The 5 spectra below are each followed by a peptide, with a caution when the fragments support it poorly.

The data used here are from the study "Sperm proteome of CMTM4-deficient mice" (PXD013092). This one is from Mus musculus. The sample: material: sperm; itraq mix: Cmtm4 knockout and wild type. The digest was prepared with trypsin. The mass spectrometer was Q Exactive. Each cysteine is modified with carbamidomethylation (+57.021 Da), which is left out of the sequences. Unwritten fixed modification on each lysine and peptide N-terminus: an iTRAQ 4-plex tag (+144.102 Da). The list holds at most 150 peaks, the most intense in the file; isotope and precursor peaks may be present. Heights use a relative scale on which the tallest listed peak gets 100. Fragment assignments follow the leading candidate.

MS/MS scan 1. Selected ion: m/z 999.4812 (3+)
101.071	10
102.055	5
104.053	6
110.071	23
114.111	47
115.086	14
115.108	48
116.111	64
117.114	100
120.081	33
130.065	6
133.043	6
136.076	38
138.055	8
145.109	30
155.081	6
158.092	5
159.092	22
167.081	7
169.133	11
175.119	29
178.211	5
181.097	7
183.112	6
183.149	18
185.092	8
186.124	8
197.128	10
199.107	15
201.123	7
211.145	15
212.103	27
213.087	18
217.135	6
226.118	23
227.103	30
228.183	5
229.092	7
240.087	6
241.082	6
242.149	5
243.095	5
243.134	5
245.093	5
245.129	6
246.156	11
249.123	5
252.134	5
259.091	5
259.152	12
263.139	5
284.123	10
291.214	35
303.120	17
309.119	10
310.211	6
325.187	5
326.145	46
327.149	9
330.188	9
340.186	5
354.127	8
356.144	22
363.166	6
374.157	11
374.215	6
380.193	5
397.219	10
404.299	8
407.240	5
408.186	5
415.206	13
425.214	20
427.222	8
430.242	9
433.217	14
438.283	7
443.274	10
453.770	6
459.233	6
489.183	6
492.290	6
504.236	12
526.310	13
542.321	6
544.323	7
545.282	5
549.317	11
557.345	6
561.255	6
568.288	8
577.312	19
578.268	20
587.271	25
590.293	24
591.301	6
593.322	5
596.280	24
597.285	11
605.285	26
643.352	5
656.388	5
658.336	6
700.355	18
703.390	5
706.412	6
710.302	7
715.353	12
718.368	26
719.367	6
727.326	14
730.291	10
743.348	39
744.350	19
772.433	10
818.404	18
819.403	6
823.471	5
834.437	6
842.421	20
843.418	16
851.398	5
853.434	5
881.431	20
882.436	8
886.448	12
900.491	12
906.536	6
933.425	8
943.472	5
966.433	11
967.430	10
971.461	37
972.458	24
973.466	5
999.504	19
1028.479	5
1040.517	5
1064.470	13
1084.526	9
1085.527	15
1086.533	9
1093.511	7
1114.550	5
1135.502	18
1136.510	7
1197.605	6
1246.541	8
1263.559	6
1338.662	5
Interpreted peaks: nothing assigned
Possible identities: no reliable match

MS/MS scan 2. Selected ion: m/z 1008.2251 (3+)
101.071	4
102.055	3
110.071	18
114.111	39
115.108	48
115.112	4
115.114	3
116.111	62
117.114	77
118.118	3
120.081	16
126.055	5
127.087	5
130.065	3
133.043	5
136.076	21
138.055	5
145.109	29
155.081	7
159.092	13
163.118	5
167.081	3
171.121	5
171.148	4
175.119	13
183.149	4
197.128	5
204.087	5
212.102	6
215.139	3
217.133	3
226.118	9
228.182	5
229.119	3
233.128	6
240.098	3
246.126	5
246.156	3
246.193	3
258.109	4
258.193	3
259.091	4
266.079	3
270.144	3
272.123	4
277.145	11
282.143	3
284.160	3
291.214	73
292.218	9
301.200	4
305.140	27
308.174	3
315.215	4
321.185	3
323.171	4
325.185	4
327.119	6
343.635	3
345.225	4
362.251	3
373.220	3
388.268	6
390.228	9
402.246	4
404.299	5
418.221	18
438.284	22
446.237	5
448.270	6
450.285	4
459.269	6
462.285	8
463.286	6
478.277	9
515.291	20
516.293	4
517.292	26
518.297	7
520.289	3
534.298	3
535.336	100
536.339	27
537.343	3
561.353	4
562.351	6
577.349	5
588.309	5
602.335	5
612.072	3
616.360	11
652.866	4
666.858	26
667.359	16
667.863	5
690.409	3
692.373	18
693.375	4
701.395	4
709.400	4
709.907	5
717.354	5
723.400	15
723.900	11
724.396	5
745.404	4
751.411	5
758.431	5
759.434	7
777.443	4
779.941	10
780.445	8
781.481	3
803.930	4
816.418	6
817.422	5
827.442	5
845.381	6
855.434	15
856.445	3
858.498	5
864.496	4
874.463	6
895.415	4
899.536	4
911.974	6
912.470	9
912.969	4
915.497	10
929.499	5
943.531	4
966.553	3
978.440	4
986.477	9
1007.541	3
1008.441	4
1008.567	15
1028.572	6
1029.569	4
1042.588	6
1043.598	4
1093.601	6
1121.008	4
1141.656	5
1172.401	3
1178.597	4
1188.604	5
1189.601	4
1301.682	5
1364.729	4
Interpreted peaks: nothing assigned
Possible identities: unknown

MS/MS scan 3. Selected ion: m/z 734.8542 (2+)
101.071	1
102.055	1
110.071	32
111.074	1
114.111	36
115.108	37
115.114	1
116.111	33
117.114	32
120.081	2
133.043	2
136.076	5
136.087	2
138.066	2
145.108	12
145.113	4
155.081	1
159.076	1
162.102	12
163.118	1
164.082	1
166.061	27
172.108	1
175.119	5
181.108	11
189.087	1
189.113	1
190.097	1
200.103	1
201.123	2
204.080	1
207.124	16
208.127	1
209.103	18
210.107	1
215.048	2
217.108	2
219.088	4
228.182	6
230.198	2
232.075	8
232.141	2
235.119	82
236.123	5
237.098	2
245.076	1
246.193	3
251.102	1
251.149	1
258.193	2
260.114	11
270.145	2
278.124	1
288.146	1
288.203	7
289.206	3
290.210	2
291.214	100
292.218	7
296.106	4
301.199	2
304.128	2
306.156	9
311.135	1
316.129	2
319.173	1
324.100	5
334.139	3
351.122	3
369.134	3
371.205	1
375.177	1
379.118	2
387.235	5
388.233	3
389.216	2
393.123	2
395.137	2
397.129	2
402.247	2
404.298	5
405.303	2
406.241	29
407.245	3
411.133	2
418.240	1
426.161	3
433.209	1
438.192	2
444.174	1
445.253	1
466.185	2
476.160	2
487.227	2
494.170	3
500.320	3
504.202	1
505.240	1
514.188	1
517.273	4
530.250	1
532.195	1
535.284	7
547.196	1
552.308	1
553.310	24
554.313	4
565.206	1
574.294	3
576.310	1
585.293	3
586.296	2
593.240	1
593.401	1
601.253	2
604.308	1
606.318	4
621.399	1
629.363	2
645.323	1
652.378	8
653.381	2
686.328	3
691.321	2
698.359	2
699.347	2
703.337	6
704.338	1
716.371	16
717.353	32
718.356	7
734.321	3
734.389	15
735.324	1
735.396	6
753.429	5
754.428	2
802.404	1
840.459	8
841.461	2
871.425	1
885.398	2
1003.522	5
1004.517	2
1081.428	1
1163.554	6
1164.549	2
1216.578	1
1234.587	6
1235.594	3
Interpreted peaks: nothing assigned
Possible identities: no reliable match

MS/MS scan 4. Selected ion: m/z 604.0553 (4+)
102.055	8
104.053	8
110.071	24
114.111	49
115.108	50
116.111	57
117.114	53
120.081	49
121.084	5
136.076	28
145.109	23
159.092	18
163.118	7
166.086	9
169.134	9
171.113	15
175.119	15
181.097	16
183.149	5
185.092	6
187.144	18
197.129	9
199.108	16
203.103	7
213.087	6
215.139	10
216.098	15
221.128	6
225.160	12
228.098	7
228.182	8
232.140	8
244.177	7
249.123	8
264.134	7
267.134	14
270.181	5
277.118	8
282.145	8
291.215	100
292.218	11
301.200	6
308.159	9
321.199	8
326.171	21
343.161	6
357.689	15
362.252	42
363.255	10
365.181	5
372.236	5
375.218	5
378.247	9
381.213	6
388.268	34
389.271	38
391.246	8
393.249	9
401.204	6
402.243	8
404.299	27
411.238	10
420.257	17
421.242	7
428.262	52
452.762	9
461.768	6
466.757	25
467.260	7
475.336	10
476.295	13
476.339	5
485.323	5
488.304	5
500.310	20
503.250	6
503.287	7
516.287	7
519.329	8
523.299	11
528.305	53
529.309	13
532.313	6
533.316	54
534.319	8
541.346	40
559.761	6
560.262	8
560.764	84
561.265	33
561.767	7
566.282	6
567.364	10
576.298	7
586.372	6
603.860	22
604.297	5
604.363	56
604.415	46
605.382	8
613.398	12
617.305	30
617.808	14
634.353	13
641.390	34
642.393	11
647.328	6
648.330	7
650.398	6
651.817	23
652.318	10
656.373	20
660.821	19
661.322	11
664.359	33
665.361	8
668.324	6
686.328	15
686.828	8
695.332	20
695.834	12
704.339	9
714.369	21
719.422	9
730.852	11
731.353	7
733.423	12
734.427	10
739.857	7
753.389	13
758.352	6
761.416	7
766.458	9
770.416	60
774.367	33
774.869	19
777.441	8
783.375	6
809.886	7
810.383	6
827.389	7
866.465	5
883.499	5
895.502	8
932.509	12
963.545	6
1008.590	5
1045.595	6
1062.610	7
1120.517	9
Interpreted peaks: nothing assigned
Possible identities: no confident match

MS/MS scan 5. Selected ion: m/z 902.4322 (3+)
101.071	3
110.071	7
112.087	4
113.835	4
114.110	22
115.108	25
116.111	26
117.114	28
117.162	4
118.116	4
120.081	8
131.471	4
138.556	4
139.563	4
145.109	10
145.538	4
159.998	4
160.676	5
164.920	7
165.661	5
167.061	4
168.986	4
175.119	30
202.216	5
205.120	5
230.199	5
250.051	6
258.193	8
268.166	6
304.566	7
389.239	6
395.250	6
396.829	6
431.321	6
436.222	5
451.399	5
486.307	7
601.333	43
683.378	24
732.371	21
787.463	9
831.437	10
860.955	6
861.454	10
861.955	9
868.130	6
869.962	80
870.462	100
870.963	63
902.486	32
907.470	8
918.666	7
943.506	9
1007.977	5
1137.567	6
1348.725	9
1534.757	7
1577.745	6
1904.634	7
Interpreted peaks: nothing assigned
Possible identities: none found